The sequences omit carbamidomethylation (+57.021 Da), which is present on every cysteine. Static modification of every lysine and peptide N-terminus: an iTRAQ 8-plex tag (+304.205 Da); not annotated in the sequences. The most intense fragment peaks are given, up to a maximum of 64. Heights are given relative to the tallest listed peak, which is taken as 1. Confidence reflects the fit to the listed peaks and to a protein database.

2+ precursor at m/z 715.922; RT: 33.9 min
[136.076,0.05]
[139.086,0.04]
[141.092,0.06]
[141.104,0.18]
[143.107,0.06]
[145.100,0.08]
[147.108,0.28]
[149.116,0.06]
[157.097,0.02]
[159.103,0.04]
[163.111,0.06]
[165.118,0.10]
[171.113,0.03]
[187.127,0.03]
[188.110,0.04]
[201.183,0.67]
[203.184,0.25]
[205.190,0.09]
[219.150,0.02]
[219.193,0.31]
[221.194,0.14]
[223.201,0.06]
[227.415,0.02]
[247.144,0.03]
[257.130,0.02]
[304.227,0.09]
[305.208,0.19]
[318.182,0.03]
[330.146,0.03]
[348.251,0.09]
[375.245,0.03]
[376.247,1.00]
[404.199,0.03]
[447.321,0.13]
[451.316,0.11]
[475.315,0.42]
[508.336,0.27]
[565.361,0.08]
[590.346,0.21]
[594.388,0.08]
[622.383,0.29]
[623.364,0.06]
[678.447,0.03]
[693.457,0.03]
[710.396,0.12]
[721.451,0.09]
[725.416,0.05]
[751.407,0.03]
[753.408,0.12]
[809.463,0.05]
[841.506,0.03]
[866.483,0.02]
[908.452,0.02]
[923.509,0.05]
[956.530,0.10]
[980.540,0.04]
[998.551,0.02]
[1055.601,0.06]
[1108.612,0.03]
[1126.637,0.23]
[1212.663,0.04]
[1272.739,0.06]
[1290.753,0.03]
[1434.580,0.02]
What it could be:
* AVFVSDGK: 99%
Formula: C51[13C]14H107N15[15N]2O18 | Share of listed intensity explained: 43% | Bonds covered: 7 of 7 | Observed mass: 1429.829 Da | Residues the ladder does not order: none
Ions assigned:
451.32	y1
508.34	y2
623.36	y3
710.40	y4
809.46	y5
956.53	y6
1055.60	y7
376.25	b1
475.32	b2
622.38	b3
721.45	b4
923.51	b6
980.54	b7
348.25	a1
447.32	a2
594.39	a3
693.46	a4
219.15	int(VF-CO)
247.14	int(VF)

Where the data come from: Sample species: Capra hircus. The protease used was trypsin. The instrument in this experiment was Q Exactive HF.